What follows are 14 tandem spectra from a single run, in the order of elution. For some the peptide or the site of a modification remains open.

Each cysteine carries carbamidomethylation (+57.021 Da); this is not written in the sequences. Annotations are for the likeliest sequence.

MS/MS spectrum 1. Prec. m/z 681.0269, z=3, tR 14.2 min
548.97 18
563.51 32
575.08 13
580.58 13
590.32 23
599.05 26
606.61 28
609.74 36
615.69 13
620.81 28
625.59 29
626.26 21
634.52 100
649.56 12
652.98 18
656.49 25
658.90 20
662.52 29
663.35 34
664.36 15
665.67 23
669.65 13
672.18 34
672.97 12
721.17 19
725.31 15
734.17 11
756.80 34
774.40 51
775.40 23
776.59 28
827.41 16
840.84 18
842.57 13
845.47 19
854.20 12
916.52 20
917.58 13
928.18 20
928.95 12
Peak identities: 774.40 -> y8, 845.47 -> y9, 916.52 -> y10, 928.18 -> y20 2+, 563.51 -> b12 2+, 599.05 -> b13 2+, 634.52 -> b14 2+, 854.20 -> b19 2+, 775.40 -> y8 isotope, 917.58 -> y10 isotope
Peptide matches:
* SVSSRPQPAGSAAAPASLASTK [probable]
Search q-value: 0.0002; Protein match: Synergin gamma (Synrg, Q9JKC9); Species: Rattus norvegicus

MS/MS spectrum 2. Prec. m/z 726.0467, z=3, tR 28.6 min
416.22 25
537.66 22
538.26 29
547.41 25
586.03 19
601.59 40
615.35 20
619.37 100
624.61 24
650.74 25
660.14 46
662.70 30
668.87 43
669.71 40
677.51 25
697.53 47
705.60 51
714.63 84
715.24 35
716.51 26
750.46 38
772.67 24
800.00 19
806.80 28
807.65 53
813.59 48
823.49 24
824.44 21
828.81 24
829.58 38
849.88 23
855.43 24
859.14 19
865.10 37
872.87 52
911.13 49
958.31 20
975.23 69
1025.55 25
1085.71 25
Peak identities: 416.22 -> y4, 660.14 -> y6, 823.49 -> y7, 537.66 -> y9 2+, 601.59 -> y10 2+, 772.67 -> y13 2+, 828.81 -> y14 2+, 958.31 -> b8-NH3, 677.51 -> b11 2+ or y17-H2O 3+, 975.23 -> b8 or y16 2+
Peptide matches:
* QVEYLVNEKHIYLMPSGR [probable]
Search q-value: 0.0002; Protein match: Aspartate aminotransferase, cytoplasmic (Got1, P13221); Species: Rattus norvegicus

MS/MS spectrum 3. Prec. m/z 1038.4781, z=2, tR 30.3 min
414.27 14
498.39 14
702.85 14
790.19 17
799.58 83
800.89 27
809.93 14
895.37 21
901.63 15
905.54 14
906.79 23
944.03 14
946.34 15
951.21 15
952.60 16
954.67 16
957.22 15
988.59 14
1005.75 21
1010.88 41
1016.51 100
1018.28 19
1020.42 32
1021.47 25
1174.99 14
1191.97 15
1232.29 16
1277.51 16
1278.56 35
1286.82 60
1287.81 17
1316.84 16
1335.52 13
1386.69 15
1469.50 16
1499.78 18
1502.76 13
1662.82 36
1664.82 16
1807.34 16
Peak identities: 498.39 -> y4, 799.58 -> y7, 1286.82 -> y11, 1499.78 -> y13, 1662.82 -> y14, 957.22 -> y16 2+, 414.27 -> b3, 905.54 -> b7, 1277.51 -> b10, 1016.51 -> b8-H2O, 790.19 -> b13 2+ or b6, 1287.81 -> y11 isotope
Peptide matches:
* YHIYNVDEENPGFPEPR [secure]
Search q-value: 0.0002; Protein match: Rhodopsin kinase GRK1 (Grk1, Q63651); Species: Rattus norvegicus

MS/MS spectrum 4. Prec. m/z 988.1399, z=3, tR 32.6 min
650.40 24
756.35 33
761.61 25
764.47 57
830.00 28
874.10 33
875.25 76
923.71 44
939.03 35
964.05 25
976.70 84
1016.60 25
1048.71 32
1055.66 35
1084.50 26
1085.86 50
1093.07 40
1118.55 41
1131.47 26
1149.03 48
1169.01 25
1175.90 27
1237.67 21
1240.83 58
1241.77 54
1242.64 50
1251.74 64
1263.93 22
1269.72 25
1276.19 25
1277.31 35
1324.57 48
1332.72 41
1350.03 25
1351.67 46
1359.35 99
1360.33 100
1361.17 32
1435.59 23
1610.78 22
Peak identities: 761.61 -> y7, 1118.55 -> y10, 1435.59 -> y13, 1084.50 -> y19 2+, 1240.83 -> y22 2+, 1276.19 -> y23 2+, 1332.72 -> y24 2+, 764.47 -> b14 2+, 830.00 -> b15 2+, 1359.35 -> b25 2+, 650.40 -> b7-NH3, 1350.03 -> b25-H2O 2+
Peptide matches:
* NALLALAKGDRCEDMSVNQDLADTDAR [probable]
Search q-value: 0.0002; Protein match: Annexin A1 (Anxa1, P07150); Species: Rattus norvegicus

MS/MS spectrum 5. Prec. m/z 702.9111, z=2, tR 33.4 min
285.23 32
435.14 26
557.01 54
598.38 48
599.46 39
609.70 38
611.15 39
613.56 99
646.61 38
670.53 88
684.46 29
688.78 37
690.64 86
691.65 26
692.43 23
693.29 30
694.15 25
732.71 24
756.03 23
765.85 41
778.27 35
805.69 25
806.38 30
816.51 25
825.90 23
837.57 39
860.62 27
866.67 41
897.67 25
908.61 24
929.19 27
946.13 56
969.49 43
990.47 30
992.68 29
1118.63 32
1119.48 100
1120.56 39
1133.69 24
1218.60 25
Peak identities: 690.64 -> y6, 837.57 -> y7, 908.61 -> y8, 611.15 -> y12 2+, 1133.69 -> b12, 691.65 -> y6 isotope
Peptide matches:
* ALALGAAFPLHAPR [probable]
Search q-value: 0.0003; Protein match: Similar to RGS9-1 anchor protein (Predicted) (Rgs9bp, A6JAC0); Species: Rattus norvegicus

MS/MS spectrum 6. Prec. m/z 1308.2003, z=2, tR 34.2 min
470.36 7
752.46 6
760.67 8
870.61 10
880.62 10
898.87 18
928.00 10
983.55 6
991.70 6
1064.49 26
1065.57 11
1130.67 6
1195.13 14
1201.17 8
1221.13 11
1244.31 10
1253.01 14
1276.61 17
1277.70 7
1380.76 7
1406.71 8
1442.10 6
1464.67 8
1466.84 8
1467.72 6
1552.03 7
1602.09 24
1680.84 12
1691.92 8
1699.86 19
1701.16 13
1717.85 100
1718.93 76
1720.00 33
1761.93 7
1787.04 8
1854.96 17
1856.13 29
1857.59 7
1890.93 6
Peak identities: 1064.49 -> y10, 1276.61 -> y12, 1717.85 -> y16, 1854.96 -> y17, 928.00 -> y17 2+, 1244.31 -> y23 2+, 1552.03 -> b14, 1221.13 -> b23 2+, 1699.86 -> y16-H2O, 880.62 -> b8-H2O, 1680.84 -> b15-H2O, 870.61 -> a8, 1277.70 -> y12 isotope, 1718.93 -> y16 isotope
Peptide matches:
* KVTSVVFHPSQELVFSASPDATIR [probable]
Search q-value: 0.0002; Protein match: Pre-mRNA-processing factor 19 (Prpf19, Q9JMJ4); Species: Rattus norvegicus

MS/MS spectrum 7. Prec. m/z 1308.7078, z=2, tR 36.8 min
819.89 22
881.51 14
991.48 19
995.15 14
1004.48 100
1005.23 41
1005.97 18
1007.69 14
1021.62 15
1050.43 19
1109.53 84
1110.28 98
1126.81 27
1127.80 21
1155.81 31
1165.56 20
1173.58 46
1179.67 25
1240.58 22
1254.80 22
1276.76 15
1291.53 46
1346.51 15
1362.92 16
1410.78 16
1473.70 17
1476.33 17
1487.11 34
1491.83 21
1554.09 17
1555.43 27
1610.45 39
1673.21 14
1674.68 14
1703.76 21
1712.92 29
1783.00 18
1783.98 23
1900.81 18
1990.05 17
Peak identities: 1126.81 -> y11, 1254.80 -> y12, 1004.48 -> y20 2+, 1109.53 -> y22 2+, 1173.58 -> y23 2+, 1007.69 -> b10, 1362.92 -> b14, 1674.68 -> b17, 1990.05 -> y20-NH3, 995.15 -> y20-H2O 2+, 1473.70 -> b15-NH3, 1127.80 -> y11 isotope
Peptide matches:
* ATVQPLPQATGPSNQPSLLASVSQPK [probable]
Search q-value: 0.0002

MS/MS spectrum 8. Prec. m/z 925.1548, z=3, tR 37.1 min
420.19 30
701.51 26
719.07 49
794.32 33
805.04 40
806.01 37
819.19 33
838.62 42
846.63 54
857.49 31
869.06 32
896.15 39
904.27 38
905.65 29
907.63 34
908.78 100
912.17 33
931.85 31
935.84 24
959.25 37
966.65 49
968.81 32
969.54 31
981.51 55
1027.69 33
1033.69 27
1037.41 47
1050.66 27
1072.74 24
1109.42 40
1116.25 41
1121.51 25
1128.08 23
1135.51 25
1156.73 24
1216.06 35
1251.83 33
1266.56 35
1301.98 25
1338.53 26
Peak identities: 701.51 -> y7, 838.62 -> y8, 966.65 -> y9, 719.07 -> y14 2+, 959.25 -> y18 2+, 857.49 -> b7, 904.27 -> b16 2+, 968.81 -> b17 2+, 1072.74 -> b19 2+, 1037.41 -> y19 2+ or b18 2+
Peptide matches:
* LMDLLDRHVEDGNVTVQHAALSALR [probable]
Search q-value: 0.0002; Protein match: Rap1 GTPase-GDP dissociation stimulator 1 (Rap1gds1, A0A0G2K1D2); Species: Rattus norvegicus

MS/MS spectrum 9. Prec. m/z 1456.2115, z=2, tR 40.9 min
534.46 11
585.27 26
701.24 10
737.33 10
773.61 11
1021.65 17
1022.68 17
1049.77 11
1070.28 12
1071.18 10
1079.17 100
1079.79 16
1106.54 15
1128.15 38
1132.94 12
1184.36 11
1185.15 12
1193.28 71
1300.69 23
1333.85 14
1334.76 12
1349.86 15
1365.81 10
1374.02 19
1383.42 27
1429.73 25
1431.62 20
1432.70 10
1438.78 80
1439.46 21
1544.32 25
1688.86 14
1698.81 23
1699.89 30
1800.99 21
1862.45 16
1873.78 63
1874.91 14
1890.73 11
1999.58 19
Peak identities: 585.27 -> y4, 1021.65 -> y8, 1349.86 -> y11, 1698.81 -> y14, 1079.17 -> y19 2+, 1193.28 -> y21 2+, 1890.73 -> b18, 1429.73 -> y12-NH3, 1070.28 -> y19-H2O 2+, 1184.36 -> y21-H2O 2+, 737.33 -> b7-H2O, 1873.78 -> b18-NH3, 1383.42 -> b25 2+ or y25-H2O 2+, 1699.89 -> y14 isotope, 1874.91 -> b18-NH3 isotope
Peptide matches:
* QSPVDIDTGTAQHDPSLQPLLICYDK [probable]
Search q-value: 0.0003; Protein match: Carbonic anhydrase 2 (Ca2, P27139); Species: Rattus norvegicus

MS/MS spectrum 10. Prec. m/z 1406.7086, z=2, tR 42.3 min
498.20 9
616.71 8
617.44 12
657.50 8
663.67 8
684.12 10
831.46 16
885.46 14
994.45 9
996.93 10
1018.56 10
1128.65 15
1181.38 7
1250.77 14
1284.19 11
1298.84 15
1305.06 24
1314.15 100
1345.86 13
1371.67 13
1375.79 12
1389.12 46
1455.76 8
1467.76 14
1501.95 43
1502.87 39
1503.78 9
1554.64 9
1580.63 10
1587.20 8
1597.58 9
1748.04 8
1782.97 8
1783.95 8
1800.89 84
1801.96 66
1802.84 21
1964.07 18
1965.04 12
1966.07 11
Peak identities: 617.44 -> y6, 1345.86 -> y13, 1501.95 -> y15, 1800.89 -> y18, 1964.07 -> y19, 1314.15 -> y25 2+, 1467.76 -> b14, 1782.97 -> y18-H2O, 831.46 -> b8-H2O, 994.45 -> b9-H2O, 1502.87 -> y15 isotope, 1801.96 -> y18 isotope, 1965.04 -> y19 isotope
Peptide matches:
* SVPMSTVFYPSDGVATEKAVELAANTK [uncertain]

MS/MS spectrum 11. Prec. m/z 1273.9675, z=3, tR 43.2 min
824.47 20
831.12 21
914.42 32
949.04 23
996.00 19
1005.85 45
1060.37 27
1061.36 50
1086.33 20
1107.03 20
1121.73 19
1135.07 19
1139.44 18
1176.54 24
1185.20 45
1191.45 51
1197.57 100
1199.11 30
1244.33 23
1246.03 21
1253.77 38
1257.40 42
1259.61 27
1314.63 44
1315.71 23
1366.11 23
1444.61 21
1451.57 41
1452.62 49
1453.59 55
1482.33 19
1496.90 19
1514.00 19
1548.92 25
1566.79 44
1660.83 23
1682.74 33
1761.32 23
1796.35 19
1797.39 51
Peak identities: 914.42 -> y8, 1061.36 -> y9, 1257.40 -> y11, 1314.63 -> y12, 1451.57 -> y13, 1566.79 -> y14, 949.04 -> y17 2+, 1005.85 -> y18 2+, 1197.57 -> y31 3+, 1185.20 -> b20 2+, 1253.77 -> b21 2+, 1453.59 -> b25 2+, 1482.33 -> b26 2+, 1444.61 -> b25-H2O 2+, 1176.54 -> b20-NH3 2+ or b20-H2O 2+, 1246.03 -> y22-NH3 2+ or y22-H2O 2+, 1682.74 -> b14 or y29 2+, 1315.71 -> y12 isotope
Peptide matches:
* MVPEEEQELRAQLEQLTTKDHGPVFGPCSQLPR [probable]
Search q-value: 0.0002; Protein match: Retinaldehyde-binding protein 1 (Rlbp1, A6JC48); Species: Rattus norvegicus

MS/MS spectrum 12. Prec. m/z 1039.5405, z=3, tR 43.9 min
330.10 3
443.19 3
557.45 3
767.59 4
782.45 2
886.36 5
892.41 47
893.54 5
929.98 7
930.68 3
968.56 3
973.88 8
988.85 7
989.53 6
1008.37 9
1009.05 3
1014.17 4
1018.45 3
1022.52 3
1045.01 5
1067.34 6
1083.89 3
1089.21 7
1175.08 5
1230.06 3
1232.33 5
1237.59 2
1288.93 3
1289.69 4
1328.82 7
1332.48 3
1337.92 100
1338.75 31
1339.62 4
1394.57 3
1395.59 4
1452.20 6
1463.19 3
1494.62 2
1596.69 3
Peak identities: 557.45 -> y5, 988.85 -> y19 2+, 1045.01 -> y20 2+, 1232.33 -> y24 2+, 1337.92 -> y26 2+, 892.41 -> y26 3+, 1394.57 -> y27 2+, 330.10 -> b3, 443.19 -> b4, 930.68 -> b18 2+, 1328.82 -> y26-H2O 2+
Peptide matches:
* SELLPNDTASLGTTALQFHPAGPLQTPSPR [probable]
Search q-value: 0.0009

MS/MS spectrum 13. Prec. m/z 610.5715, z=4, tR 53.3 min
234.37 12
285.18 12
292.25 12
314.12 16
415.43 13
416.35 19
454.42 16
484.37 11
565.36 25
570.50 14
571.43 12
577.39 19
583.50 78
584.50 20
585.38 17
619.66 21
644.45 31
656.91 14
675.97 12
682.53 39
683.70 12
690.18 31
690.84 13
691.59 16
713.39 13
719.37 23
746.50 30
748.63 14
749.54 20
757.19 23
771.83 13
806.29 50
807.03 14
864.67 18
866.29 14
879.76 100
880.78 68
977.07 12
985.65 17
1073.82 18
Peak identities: 454.42 -> y4, 583.50 -> y5, 292.25 -> y5 2+, 682.53 -> y6, 415.43 -> y7 2+, 1073.82 -> y9, 757.19 -> y13 2+, 690.18 -> y18 3+, 719.37 -> y19 3+, 285.18 -> b2, 713.39 -> b6, 748.63 -> b13 2+, 806.29 -> b14 2+, 879.76 -> b15 2+, 746.50 -> b19 3+, 565.36 -> y5-H2O, 584.50 -> y5 isotope, 683.70 -> y6 isotope
Peptide matches:
* HFSPEDLTVKVLEDFVEIHGK [secure]
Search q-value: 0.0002; Protein match: Alpha-crystallin A chain (Cryaa, P24623); Species: Rattus norvegicus

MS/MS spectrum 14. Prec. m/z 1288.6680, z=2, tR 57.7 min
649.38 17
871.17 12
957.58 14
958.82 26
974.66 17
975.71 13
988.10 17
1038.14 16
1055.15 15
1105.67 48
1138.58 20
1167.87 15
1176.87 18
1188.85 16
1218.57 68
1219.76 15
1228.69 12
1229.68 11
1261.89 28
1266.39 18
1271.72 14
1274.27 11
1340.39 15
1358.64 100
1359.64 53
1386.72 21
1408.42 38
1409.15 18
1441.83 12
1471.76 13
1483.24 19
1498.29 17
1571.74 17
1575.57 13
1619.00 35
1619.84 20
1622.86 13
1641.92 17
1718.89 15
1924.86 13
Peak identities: 974.66 -> y9, 1358.64 -> y13, 1471.76 -> y14, 1619.00 -> y15, 1038.14 -> y19 2+, 1138.58 -> y21 2+, 958.82 -> b9, 1105.67 -> b10, 1218.57 -> b11, 1386.72 -> b13, 957.58 -> y9-NH3, 1271.72 -> b12-H2O, 975.71 -> y9 isotope, 1219.76 -> b11 isotope, 1359.64 -> y13 isotope, 1619.84 -> y15 isotope
Peptide matches:
* TAELSPFIVFIAPTDQGAETEALR [probable]
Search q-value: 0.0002; Protein match: 55 kDa erythrocyte membrane protein (Mpp1, Q6F6B2); Species: Rattus norvegicus

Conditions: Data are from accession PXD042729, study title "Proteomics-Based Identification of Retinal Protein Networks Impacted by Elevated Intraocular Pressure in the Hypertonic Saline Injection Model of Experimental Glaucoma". Taxonomy: Rattus norvegicus. Retinal protein extraction, reduction, alkylation and trypsin digestion; nanoLC on a 15 cm EASY-Spray PepMap C18 column with a 2 h gradient; data-dependent CID MS/MS on an LTQ Orbitrap Velos Pro; two technical repeats per sample. The sample: strain: Brown Norway; material: retina. For digestion, trypsin was used. Analysis was carried out on LTQ Orbitrap Velos. MS2 resolution: low (0.5 m/z tolerance).